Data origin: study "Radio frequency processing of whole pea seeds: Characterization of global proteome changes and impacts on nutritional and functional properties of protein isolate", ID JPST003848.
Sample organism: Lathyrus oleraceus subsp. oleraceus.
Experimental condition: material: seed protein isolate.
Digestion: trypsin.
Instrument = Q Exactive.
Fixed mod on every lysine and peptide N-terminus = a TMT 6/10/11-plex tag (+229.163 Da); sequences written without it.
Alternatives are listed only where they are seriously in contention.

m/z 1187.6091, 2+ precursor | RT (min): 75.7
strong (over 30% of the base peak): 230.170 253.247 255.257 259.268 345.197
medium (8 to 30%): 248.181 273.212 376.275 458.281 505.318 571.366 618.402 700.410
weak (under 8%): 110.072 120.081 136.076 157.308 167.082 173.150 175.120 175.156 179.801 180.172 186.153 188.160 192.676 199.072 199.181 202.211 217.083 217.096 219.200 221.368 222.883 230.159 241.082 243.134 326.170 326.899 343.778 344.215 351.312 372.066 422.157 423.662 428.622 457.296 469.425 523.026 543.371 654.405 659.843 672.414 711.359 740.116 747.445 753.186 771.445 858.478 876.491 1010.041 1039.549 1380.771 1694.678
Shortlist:
#1 N(deam)ILEASFNTDYEEIEK 99%
Mods: deamidation on N1
Formula: C100[13C]8H166N20[15N]2O37
Mass error: +1.8 ppm
Share of listed intensity explained: 49%
Interpreted peaks: y1 = 376.275, y2 = 505.318, y3 = 618.402, y4 = 747.445, y5 = 876.491, y6 = 1039.549, b1 = 345.197, b2 = 458.281, b3 = 571.366, b4 = 700.410, b5 = 771.445, b6 = 858.478, a3 = 543.371, a4 = 672.414, YEE internal = 422.157, immonium F = 120.081, immonium Y = 136.076, intact tag = 230.170